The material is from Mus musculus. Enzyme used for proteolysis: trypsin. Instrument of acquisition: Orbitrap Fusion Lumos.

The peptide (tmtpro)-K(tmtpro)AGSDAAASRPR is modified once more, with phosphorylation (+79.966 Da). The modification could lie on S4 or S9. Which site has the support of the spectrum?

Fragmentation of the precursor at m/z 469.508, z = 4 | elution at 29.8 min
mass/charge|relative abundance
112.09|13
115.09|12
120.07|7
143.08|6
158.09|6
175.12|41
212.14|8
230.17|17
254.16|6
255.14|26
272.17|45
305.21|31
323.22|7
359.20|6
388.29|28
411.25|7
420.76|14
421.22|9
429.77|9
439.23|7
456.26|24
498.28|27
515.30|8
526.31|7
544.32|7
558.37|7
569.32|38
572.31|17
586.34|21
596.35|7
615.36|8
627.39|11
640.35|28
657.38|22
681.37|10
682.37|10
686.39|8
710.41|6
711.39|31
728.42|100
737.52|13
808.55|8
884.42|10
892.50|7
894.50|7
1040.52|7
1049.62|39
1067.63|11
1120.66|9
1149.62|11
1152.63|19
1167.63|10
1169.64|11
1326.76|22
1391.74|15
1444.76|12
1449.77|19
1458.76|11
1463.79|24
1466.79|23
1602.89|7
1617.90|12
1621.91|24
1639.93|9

Looking at y5 at 586.34, y6 at 657.38 and y7 at 728.42, the match is with S4, not with S9. Assigned site S4: (tmtpro)-K(tmtpro)AGS(ph)DAAASRPR.

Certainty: 0.99
Fragment ions: 112.09 Imm-R-NH3 | 115.09 internal AA-CO | 143.08 internal AA | 158.09 y1-NH3 | 175.12 y1 | 254.16 y2-H2O | 255.14 y2-NH3 | 272.17 y2 | 305.21 intact tag | 411.25 y3-NH3 | 498.28 y4-NH3 | 515.30 y4 | 569.32 y5-NH3 | 586.34 y5 | 596.35 b7-H3PO4 2+ | 640.35 y6-NH3 | 657.38 y6 | 710.41 y7-H2O | 711.39 y7-NH3 | 728.42 y7 | 737.52 b1 | 808.55 b2 | 1040.52 y11-H3PO4 | 1049.62 b5-H3PO4 | 1120.66 b6-H3PO4